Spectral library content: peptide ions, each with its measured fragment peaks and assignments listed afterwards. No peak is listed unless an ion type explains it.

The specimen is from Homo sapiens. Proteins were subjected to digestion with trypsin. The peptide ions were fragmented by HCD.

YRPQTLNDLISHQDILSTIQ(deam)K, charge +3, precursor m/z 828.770
Mz 1301.67 Int 341 = b11
Mz 1283.67 Int 293 = b11-H2O
Mz 1270.67 Int 414 = y11
Mz 1214.65 Int 550 = b10
Mz 1186.66 Int 214 = a10
Mz 1183.63 Int 168 = y10
Mz 1101.57 Int 590 = b9
Mz 1096.56 Int 150 = b19-NH3^2+
Mz 1083.57 Int 156 = b9-H2O
Mz 1083.08 Int 212 = y19^2+
Mz 1046.57 Int 416 = y9
Mz 1040.03 Int 459 = b18-NH3^2+
Mz 1039.53 Int 206 = b18-H2O^2+
Mz 989.01 Int 208 = b17-H2O^2+
Mz 988.49 Int 999 = b8
Mz 955.00 Int 434 = b16^2+ iso1
Mz 954.50 Int 216 = b16^2+
Mz 918.51 Int 254 = y8
Mz 898.46 Int 720 = b15^2+ iso1
Mz 897.96 Int 421 = b15^2+
Mz 841.42 Int 508 = b14^2+
Mz 823.10 Int 318 = prec-NH3^3+
Mz 822.77 Int 186 = prec-H2O^3+
Mz 783.91 Int 173 = b13^2+
Mz 690.40 Int 161 = y6
Mz 635.83 Int 434 = y11^2+
Mz 592.32 Int 333 = y10^2+
Mz 577.32 Int 189 = y5
Mz 551.29 Int 157 = b9^2+
Mz 494.74 Int 217 = b8^2+
Mz 320.17 Int 333 = b2
Mz 303.14 Int 409 = b2-NH3
Mz 276.15 Int 158 = y2
Mz 258.14 Int 569 = y2-H2O
Mz 228.13 Int 158 = LN internal
Mz 225.10 Int 231 = SH internal
Mz 147.11 Int 518 = y1
Mz 136.08 Int 266 = imm. Y
Mz 130.09 Int 324 = y1-NH3
Mz 129.10 Int 417 = y1-H2O
Estimated confidence: very high